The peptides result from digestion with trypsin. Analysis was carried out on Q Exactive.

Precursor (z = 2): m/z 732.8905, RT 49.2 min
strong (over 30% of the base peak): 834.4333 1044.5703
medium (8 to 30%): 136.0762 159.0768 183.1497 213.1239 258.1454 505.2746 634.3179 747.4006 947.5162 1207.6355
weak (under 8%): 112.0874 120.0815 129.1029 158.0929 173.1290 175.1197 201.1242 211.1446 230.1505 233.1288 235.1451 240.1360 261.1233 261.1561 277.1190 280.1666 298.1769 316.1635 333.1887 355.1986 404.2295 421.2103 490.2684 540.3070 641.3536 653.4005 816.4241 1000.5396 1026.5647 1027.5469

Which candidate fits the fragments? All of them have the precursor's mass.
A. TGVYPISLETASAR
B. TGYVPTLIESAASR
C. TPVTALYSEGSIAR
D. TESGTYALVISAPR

Answer: A
A count of matched b and y ions gives 13 for A, 7 for B, 2 for C and 1 for D.

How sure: very strong
Explained peaks: 1044.5703 = y10 | 834.4333 = y8 | 258.1454 = b3 | 136.0762 = immonium Y | 183.1497 = internal PI-CO | 947.5162 = y9 | 159.0768 = b2 | 1207.6355 = y11 | 505.2746 = y5 | 634.3179 = y6 | 747.4006 = y7 | 175.1197 = y1 | 211.1446 = internal PI | 298.1769 = internal PIS | 261.1233 = internal YP | 1027.5469 = y10-NH3 | 1026.5647 = y10-H2O | 233.1288 = internal YP-CO | 201.1242 = internal IS | 816.4241 = y8-H2O | 230.1505 = a3 | 404.2295 = y4 | 280.1666 = internal PIS-H2O | 333.1887 = y3 | 240.1360 = b3-H2O | 173.1290 = internal IS-CO | 540.3070 = internal PISLE | 158.0929 = y1-NH3 | 316.1635 = y3-NH3 | 112.0874 = immonium R-NH3 | 641.3536 = internal PISLET | 421.2103 = b4